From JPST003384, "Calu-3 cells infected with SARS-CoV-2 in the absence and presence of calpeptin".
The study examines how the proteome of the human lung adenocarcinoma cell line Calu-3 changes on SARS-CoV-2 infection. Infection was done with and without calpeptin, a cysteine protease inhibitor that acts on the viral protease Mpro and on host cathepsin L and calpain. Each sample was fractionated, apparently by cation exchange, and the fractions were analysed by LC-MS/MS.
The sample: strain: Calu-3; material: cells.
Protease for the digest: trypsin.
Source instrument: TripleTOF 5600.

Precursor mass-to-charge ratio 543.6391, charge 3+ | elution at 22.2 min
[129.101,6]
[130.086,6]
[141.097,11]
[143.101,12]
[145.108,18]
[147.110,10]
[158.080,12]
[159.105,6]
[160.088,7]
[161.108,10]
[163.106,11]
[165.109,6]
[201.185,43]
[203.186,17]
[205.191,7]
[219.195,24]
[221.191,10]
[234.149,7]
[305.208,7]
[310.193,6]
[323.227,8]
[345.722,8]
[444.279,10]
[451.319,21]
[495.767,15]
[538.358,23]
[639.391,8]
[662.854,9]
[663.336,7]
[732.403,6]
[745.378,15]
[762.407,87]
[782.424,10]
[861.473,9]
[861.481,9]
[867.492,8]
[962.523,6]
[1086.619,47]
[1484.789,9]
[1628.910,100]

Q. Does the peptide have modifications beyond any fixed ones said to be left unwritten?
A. Modified: yes (an iTRAQ 8-plex tag on the N-terminus and an iTRAQ 8-plex tag on K9).

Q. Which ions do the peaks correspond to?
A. 451.319 is y1, 495.767 is b6++, 538.358 is y2, 639.391 is y3, 745.378 is b4-NH3, 762.407 is b4, 861.473 is b5, 867.492 is y5, 1628.910 is precursor

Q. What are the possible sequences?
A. [iTRAQ8plex]-RGEDVETSK[iTRAQ8plex] (98%)

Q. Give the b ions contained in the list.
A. b4, b5 and b6.

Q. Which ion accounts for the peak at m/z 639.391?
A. What appears at m/z 639.391 is y3, namely the last 3 residues (TSK), charge 1+.

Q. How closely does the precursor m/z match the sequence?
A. The expected m/z is 543.6403, making the error -2.2 ppm.

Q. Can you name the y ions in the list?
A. y1, y2, y3 and y5.